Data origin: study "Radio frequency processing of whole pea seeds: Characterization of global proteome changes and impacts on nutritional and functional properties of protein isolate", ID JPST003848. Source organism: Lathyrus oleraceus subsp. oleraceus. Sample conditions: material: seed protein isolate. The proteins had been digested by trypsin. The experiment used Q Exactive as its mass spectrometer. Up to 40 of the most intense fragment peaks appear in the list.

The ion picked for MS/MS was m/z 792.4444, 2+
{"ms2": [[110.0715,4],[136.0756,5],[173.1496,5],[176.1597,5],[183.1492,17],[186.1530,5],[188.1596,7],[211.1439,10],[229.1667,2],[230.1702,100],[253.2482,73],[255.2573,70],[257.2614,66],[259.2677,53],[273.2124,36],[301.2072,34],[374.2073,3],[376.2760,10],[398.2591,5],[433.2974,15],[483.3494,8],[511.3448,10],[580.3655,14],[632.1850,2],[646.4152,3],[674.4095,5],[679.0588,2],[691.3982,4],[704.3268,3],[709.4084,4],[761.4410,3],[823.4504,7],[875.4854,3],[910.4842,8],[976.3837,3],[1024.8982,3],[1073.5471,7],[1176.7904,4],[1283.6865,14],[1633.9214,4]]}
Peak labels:
- y1 +K[+229.1629], 376.2760
- y2 +G, 433.2974
- y3 +F, 580.3655
- y4 +E, 709.4084
- y5 +N, 823.4504
- y6 +S, 910.4842
- y7 +Y, 1073.5471
- y9 +PI, 1283.6865
- b1 +[+229.1629]-A, 301.2072
- b2 +P, 398.2591
- b3 +I, 511.3448
- b4 +Y, 674.4095
- b5 +S, 761.4410
- b6 +N, 875.4854
- y4-18, 691.3982
- a1, 273.2124
- a3, 483.3494
- a4, 646.4152
- int. PIY, 374.2073
- int. PIYSNE, 704.3268
- Y immonium, 136.0756
- tag ion, 230.1702
Top hit: [+229.1629]-APIYSNEFGK[+229.1629] (prob. 0.99)
Modified residues: a TMT 6/10/11-plex tag on the N-terminus and a TMT 6/10/11-plex tag on K10
Monoisotopic mass: 1582.8761 Da
Bond coverage: 9 of 9
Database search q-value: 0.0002
Species: Pisum sativum
Measured neutral mass: 1582.874 Da
Order not fixed by the main ion series: none